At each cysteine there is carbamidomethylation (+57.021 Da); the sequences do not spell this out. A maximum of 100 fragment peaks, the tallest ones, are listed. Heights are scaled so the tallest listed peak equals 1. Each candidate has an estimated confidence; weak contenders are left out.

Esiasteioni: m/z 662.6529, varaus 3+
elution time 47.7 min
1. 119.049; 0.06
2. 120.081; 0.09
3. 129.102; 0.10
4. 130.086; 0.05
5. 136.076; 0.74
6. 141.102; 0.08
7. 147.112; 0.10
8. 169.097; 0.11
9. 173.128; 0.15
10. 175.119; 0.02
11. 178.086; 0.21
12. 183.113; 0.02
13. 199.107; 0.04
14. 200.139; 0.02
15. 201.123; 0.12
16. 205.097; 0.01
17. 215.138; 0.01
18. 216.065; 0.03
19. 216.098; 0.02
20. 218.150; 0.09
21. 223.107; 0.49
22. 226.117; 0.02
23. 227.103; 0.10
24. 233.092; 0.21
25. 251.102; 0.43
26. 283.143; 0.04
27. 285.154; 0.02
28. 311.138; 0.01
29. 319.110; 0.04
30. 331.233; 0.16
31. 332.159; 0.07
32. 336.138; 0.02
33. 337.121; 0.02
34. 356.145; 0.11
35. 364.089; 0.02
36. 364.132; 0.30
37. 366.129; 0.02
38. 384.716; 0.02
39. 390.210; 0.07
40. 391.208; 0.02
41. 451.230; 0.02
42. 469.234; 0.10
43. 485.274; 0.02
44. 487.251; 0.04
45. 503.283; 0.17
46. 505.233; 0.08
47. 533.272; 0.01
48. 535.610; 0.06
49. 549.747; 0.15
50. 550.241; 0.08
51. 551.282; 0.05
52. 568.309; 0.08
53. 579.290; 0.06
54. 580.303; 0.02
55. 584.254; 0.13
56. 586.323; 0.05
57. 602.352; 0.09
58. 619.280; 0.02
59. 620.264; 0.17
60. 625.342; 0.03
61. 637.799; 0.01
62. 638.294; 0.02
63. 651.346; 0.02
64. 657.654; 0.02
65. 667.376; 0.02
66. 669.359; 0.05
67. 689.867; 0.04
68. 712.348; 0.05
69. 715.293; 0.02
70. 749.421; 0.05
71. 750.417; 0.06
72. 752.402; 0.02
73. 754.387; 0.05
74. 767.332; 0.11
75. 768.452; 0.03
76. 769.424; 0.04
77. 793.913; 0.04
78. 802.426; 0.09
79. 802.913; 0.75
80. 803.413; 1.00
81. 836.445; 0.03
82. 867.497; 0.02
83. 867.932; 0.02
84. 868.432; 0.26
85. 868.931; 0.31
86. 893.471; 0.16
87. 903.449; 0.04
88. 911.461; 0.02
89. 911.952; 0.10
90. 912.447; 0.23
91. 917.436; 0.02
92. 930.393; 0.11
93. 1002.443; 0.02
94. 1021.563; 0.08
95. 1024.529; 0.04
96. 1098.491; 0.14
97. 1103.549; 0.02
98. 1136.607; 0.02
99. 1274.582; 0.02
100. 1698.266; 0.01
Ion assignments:
mz,ion
120.08,imm. F
129.10,y1-H2O
130.09,y1-NH3
136.08,imm. Y
147.11,y1
199.11,internal-PE-CO
200.14,y2-H2O
201.12,y2-NH3
218.15,y2
223.11,a2
227.10,internal-PE
233.09,b2-H2O
251.10,b2
331.23,y3
356.15,internal-PEE
364.13,b3-H2O
503.28,y5
535.61,y15^3
579.29,y16^3
584.25,internal-PEELD
602.35,y6
619.28,b11^2
625.34,y12^2
689.87,y13^2
712.35,internal-PEELDK
749.42,y7
754.39,y14^2
793.91,y15-H2O^2
802.91,y15^2
803.41,y15^2 M+1
836.45,y8
868.43,y16^2
868.93,y16^2 M+1
893.47,y9
911.95,y17^2
1021.56,y10
1136.61,y11
Best match: YSMPEELDKGSFVGN(deam)IAK (0.99)
PTMs: deamidation on N15
Molecular formula: C88H136N20O30S
Theoretical neutral mass: 1984.9452 Da
Precursor mass error: -4.2 ppm
Matched intensity: 68%
Backbone bonds with an ion: 16 of 17
Protein: Protocadherin gamma-A5 (PCDHGA5, Q9Y5G8)
Location: 33-50
Residues the ladder does not order: G14-N15

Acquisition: The sample under study is from Homo sapiens. Proteins were proteolysed with trypsin. Method used for fragmentation: HCD.